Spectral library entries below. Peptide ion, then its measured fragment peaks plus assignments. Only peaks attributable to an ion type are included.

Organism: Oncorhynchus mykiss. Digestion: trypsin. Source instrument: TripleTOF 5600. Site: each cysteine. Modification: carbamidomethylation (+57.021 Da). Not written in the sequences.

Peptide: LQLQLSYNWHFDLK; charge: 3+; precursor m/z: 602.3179
ion 214.158: 11 a2,
ion 224.141: 9 b2-H2O,
ion 225.127: 32 b2-NH3,
ion 242.148: 100 b2,
ion 260.197: 58 y2,
ion 400.159: 18 int(HFD),
ion 466.257: 10 b4-NH3,
ion 522.296: 18 y4,
ion 561.767: 9 y8^2,
ion 659.354: 29 y5,
ion 661.837: 18 y10^2,
ion 717.343: 13 y11-NH3^2,
ion 725.857: 11 y11^2,
ion 782.413: 23 y12^2,
ion 845.423: 18 y6,
ion 959.474: 27 y7,
ion 1122.530: 20 y8,
ion 1192.538: 9 y9-NH3,
ion 1209.555: 51 y9,
ion 1322.662: 35 y10,
ion 1545.781: 11 y12-H2O
Match confidence: 99%